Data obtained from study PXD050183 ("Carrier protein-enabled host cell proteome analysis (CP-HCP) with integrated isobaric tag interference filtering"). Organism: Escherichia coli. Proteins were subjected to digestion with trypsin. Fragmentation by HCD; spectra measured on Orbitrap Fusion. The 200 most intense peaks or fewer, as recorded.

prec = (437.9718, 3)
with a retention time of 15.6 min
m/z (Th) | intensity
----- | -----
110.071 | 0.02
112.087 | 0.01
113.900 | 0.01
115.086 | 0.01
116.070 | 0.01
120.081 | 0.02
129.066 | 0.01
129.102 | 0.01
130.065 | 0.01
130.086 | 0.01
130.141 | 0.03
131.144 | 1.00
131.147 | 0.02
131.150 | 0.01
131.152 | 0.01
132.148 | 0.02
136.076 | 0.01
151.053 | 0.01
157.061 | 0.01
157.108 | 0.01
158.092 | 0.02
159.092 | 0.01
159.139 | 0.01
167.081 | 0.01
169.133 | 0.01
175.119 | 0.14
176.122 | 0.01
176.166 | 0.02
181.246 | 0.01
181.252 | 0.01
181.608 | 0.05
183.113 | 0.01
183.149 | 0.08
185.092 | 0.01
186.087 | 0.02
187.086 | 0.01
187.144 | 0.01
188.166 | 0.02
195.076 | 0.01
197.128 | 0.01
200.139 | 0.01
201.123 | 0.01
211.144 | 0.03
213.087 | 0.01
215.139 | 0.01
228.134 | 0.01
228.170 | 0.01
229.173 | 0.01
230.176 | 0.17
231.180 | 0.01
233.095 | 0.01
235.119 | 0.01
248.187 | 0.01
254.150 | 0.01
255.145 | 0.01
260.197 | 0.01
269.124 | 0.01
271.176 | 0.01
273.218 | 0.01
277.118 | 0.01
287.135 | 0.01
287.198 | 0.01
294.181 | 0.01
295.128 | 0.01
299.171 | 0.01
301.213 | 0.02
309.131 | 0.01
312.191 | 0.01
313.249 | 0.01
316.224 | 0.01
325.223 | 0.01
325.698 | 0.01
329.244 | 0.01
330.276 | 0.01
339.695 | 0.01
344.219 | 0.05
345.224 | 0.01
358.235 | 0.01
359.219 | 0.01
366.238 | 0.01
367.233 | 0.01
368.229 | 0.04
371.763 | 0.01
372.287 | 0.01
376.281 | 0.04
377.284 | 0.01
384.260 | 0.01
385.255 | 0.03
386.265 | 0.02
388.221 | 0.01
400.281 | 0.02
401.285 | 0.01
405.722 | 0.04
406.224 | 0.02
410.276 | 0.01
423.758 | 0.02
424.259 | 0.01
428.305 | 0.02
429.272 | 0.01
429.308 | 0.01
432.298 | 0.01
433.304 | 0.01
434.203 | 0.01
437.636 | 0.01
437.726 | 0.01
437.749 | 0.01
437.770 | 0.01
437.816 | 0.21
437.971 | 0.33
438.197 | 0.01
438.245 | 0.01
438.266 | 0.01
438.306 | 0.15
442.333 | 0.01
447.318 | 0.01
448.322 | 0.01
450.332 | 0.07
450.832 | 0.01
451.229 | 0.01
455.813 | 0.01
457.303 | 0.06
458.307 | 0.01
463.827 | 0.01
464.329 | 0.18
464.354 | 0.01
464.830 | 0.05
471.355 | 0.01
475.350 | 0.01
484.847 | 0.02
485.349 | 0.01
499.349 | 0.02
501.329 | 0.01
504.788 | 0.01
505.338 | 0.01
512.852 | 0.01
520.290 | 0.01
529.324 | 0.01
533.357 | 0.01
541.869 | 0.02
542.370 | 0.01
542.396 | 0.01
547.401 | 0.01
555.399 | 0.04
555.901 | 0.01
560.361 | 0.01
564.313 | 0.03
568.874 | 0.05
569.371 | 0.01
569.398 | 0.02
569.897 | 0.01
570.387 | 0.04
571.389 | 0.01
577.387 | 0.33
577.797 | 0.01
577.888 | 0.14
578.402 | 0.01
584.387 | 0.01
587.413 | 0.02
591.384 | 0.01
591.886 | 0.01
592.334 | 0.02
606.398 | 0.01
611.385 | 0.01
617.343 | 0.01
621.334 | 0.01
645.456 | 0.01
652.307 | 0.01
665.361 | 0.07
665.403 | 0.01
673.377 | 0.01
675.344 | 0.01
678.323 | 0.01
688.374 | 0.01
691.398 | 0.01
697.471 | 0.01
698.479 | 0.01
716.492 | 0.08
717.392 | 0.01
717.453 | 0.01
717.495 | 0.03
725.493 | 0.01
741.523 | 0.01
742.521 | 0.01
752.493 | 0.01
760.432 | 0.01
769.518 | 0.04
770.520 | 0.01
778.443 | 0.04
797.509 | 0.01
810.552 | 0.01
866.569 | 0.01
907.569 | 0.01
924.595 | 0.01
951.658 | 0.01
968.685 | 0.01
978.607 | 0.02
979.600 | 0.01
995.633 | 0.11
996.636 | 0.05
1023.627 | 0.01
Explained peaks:
y1 175.119
y3 385.255
y4++ 371.763
y5++ 428.305
y6 968.685
y6++ 484.847
b1 344.219
b2 457.303
b3 570.387
b4++ 464.329
b5++ 512.852
b6++ 569.398
y1-H2O 157.108
y1-NH3 158.092
y2-NH3 271.176
y3-NH3 368.229
y4-NH3 725.493
y6-NH3 951.658
b4-NH3++ 455.813
a1 316.224
a3 542.396
prec-NH3+++ 432.298
prec+++ 437.971
imm(R-NH3) 112.087
tag reporter 130.141
tag reporter 131.144
tag reporter 131.147
tag reporter 131.150
y1 M+1 176.122
b1 M+1 345.224
b2 M+1 458.307
b4++ M+1 464.830
y6++ M+1 485.349
b6++ M+1 569.897
b3 M+1 571.389
Ranking: {"(tmt)-NLLK(tmt)PLR": "95%"}
Elemental formula: C55[13C]8H112N14[15N]2O13 | Monoisotopic mass: 1310.8804 Da | Precursor mass error: +10.0 ppm | Explained intensity: 41% | Backbone bonds with an ion: 6 of 6 | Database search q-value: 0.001 | Source protein: DNA-binding transcriptional repressor YiaJ (yiaJ, P37671) | Residues: 254-260 | Neutral mass: 1310.894 Da